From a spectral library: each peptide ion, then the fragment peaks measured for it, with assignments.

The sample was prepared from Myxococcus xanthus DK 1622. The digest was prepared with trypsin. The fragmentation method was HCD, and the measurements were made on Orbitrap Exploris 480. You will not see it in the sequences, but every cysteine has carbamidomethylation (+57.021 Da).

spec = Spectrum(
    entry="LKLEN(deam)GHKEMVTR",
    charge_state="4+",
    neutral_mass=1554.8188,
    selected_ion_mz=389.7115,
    productMz=np.array([253.1576, 274.1874, 275.2080, 276.1681, 288.2028, 295.1118, 301.1878, 305.1569, 329.8618, 345.1786, 357.2139, 357.6942, 360.8604, 361.7207, 362.2178, 366.8635, 371.2382, 375.2343, 381.2113, 385.1829, 395.1924, 404.9110, 413.2129, 421.7270, 422.2820, 428.5922, 432.2595, 435.2351, 438.2055, 438.8832, 450.7379, 452.2613, 475.9148, 476.2377, 479.2491, 481.5865, 481.9207, 485.2739, 494.2910, 504.3031, 506.2763, 517.2892, 518.2616, 519.2847, 536.7614, 537.3046, 538.3152, 583.7840, 592.2847, 601.2836, 601.7936, 606.8710, 614.3038, 619.3043, 619.8063, 625.3767, 635.3171, 641.3226, 648.3359, 649.3242, 666.3458, 680.3495, 722.4406, 763.4142]),
    h=np.array([6, 13, 8, 35, 6, 5, 21, 8, 8, 11, 7, 28, 6, 27, 12, 6, 5, 15, 6, 9, 6, 10, 7, 22, 8, 8, 6, 5, 6, 9, 6, 6, 7, 6, 21, 15, 18, 31, 45, 6, 6, 7, 15, 6, 31, 54, 6, 7, 15, 24, 8, 6, 6, 11, 11, 16, 15, 10, 16, 7, 100, 6, 6, 9]),
    label=["", "", "", "y2", "", "", "", "", "", "", "", "", "", "", "", "", "", "y3", "", "", "", "", "", "", "", "", "", "", "N(deam)GHK internal", "y11^3", "y7^2", "b8-H2O^2", "", "", "y8^2", "y12^3", "y12^3 isotope", "", "", "", "y4", "", "", "", "y9^2", "", "", "", "y10-H2O^2", "y10^2", "", "", "", "", "", "", "y5", "", "", "y11-NH3^2", "", "", "", "y6"]
)
Match confidence: 99%